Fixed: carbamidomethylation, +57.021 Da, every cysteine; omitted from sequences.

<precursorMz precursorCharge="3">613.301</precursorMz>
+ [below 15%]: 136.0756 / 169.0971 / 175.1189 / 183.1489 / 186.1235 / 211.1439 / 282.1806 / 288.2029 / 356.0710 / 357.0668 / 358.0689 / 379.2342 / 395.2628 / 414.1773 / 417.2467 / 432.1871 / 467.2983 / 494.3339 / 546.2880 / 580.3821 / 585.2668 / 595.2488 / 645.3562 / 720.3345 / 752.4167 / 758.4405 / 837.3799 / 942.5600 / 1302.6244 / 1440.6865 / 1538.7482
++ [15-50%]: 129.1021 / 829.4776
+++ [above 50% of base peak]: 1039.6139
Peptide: ADLVHSHIQSNELCSK (strong)
Chemical formula: C76H124N24O27S
Theoretical neutral mass: 1836.8788 Da
Source protein: Ferrochelatase, mitochondrial (FECH, P22830)
Position in protein: 382-397
Species: Homo sapiens
Observed mass: 1836.881 Da
Specificity: one end was not made by the enzyme
Labelled peaks: 129.1021 = y1-18; 1538.7482 = y13; 720.3345 = y12(2+); 837.3799 = y7; 1302.6244 = y11

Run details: The sample is from Homo sapiens. Conditions of this sample: material: cell lysate immunoprecipitate; genotype: USP20-Flag overexpression; treatment: anti-Flag (USP20-Flag) pull-down. Cleavage enzyme: trypsin. The instrument used was Orbitrap Exploris 480. Multiply charged fragments may be listed at their singly charged m/z, since the data were charge-deconvoluted.